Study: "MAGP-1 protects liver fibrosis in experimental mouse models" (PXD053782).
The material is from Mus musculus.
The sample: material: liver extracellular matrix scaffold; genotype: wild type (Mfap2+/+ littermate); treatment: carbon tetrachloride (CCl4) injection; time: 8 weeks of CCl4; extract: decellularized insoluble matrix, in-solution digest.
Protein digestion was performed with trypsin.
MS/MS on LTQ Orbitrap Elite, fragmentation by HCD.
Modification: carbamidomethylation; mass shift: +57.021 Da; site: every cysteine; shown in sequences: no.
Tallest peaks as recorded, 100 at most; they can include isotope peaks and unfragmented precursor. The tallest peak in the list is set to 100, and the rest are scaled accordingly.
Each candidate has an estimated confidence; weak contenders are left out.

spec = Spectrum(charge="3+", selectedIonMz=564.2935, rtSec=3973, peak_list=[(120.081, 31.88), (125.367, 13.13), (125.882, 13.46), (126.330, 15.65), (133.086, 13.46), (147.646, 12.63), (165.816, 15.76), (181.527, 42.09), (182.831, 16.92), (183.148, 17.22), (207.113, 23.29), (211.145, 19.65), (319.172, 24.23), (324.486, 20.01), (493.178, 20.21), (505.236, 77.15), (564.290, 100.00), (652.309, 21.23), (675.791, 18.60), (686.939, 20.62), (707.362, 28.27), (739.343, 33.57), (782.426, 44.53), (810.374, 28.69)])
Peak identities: 319.17 y3 +GSR, 505.24 y5 +GE, 652.31 y6 +F, 739.34 y7 +S, 810.37 y8 +A, 211.15 b2 +LP, 782.43 b7, 183.15 a2, 564.29 parent+++, 120.08 F immonium
Candidates:
1. LPLTVEEVASFGEGSR (probable, 90%)
Modifications: none; Theoretical neutral mass: 1689.8574 Da; Precursor error: +0.8 ppm; Bonds covered: 7 of 15; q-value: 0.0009; Protein: FYVE and coiled-coil domain-containing protein 1 (Fyco1, Q8VDC1); Protein's organism: Mus musculus; Neutral mass: 1689.859 Da